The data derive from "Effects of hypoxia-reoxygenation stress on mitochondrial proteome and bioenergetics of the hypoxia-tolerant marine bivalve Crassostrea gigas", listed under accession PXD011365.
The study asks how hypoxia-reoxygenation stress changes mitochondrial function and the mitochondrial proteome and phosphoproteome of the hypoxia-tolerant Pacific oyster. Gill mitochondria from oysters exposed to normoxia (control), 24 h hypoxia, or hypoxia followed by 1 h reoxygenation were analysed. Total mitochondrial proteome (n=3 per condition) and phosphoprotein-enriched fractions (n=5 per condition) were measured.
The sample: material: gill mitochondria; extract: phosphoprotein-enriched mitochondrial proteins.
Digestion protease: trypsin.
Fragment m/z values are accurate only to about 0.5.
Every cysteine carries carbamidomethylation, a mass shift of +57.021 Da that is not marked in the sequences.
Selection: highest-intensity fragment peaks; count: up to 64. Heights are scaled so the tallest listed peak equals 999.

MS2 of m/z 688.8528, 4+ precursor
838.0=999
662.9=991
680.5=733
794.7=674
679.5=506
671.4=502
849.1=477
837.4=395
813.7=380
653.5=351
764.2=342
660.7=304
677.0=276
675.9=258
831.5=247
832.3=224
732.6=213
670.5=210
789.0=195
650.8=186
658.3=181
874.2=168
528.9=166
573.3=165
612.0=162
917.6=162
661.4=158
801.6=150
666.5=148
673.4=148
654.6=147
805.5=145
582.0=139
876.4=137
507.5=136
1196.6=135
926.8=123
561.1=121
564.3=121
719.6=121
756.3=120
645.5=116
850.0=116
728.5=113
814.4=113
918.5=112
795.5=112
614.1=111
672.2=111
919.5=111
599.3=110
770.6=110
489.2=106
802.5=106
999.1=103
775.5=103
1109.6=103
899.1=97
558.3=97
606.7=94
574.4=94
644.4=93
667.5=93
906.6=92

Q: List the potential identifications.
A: {"NKEGEVVYHAVANEETAHIQSLVSK": "99%"}

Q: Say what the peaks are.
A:
- b9++, 528.9
- b5, 558.3
- b10++, 564.3
- y12++, 671.4
- y13++, 728.5
- b7, 756.3
- y14++, 764.2
- y22+++, 794.7
- y15++, 813.7
- y16++, 849.1
- y17++, 917.6
- y18++, 999.1

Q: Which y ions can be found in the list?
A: y12, y13, y14, y15, y16, y17, y18 and y22.